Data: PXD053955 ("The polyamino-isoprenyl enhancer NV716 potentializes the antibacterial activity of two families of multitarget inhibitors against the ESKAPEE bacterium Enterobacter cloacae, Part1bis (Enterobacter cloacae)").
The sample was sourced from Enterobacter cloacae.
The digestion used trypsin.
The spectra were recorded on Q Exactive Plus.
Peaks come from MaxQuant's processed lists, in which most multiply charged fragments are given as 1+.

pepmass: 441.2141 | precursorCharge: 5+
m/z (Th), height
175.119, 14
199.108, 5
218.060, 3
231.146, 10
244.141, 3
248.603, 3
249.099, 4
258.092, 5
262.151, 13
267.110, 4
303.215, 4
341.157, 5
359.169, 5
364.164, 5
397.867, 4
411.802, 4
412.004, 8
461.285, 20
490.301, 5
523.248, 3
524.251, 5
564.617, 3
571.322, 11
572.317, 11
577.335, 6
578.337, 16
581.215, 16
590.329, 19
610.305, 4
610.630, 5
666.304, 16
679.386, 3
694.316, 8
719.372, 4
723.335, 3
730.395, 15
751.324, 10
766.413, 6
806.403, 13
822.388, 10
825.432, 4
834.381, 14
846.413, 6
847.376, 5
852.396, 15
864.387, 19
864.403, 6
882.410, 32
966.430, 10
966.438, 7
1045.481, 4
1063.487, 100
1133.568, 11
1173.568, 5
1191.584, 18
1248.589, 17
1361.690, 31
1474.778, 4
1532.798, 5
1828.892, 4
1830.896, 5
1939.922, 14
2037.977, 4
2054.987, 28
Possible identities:
#1 FPEHC[+57.0215]GIGIKPC[+57.0215]SEEGTKR, 99%
PTMs: carbamidomethylation on C5 and carbamidomethylation on C12 | Chemical formula: C93H148N28O30S2 | Monoisotopic mass: 2201.0358 Da | Mass error: -0.7 ppm | Matched intensity: 57% | Precursor neutral mass: 2201.034 Da | Residues the ladder does not order: P2-E3, C5-G6, G8-I9, G16-T17
Peak labels:
| m/z | ion |
|---|---|
| 175.119 | y1 +R |
| 303.215 | y2 +K |
| 461.285 | y4 +GT |
| 231.146 | y4++ |
| 590.329 | y5 +E |
| 719.372 | y6 +E |
| 806.403 | y7 +S |
| 966.430 | y8 +C[+57.0215] |
| 1063.487 | y9 +P |
| 1191.584 | y10 +K |
| 397.867 | y10+++ |
| 1361.690 | y12 +GI |
| 1474.778 | y13 +I |
| 846.413 | y15++ +C[+57.0215]G |
| 564.617 | y15+++ |
| 1828.892 | y16 +H |
| 610.305 | y16+++ |
| 2054.987 | y18 +PE |
| 411.802 | y18^5 |
| 572.317 | y5-H2O |
| 1045.481 | y9-H2O |
| 523.248 | y9-H2O++ |
| 1173.568 | y10-H2O |
| 1939.922 | y17-H2O |
| 2037.977 | y18-NH3 |
| 218.060 | int C[+57.0215]G |
| 249.099 | int EH-H2O |
| 258.092 | int PC[+57.0215] |
| 267.110 | int EH |
| 364.164 | int PEH |
| 581.215 | int PEHC[+57.0215]G |
| 412.004 | y18^5 isotope |